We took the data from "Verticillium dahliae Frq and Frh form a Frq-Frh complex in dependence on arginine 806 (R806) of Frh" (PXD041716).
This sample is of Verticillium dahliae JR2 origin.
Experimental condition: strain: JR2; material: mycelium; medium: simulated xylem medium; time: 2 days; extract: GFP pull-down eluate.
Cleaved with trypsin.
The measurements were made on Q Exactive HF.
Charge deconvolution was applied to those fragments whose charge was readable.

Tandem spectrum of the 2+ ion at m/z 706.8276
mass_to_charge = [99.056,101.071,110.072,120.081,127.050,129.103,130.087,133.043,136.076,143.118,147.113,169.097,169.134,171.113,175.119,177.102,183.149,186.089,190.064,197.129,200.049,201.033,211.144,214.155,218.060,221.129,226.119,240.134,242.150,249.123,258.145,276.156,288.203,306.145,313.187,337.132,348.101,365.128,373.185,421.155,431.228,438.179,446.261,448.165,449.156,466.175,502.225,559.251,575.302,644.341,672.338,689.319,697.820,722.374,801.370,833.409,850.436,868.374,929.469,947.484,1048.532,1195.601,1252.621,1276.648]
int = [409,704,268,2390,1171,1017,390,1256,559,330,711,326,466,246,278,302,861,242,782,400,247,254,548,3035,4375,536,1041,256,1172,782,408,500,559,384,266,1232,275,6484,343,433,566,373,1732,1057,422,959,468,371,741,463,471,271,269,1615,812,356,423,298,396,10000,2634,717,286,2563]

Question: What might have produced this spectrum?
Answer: C(cam)GFTPQFEGLEK
Reliability: 99%
Other contenders: n/a

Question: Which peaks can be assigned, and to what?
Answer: 947.484 -> y8 | 365.128 -> b3 | 218.060 -> b2 | 1048.532 -> y9 | 120.081 -> imm. F | 446.261 -> y4 | 722.374 -> y6 | 133.043 -> a1 | 337.132 -> a3 | 448.165 -> b4-H2O | 226.119 -> PQ internal | 129.103 -> y1-H2O | 466.175 -> b4 | 190.064 -> a2 | 249.123 -> FT internal | 575.302 -> y5 | 1195.601 -> y10 | 147.113 -> y1 | 101.071 -> imm. Q | 221.129 -> FT-CO internal | 276.156 -> y2 | 672.338 -> PQFEGL internal | 850.436 -> y7 | 258.145 -> y2-H2O | 929.469 -> y8-H2O | 130.087 -> y1-NH3 | 306.145 -> GFT internal | 438.179 -> a4 | 559.251 -> PQFEG internal | 833.409 -> y7-NH3 | 373.185 -> PQF internal | 143.118 -> GL-CO internal | 1252.621 -> y11 | 697.820 -> prec-H2O++ | 200.049 -> b2-H2O | 171.113 -> GL internal

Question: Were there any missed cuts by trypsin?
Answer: It has none.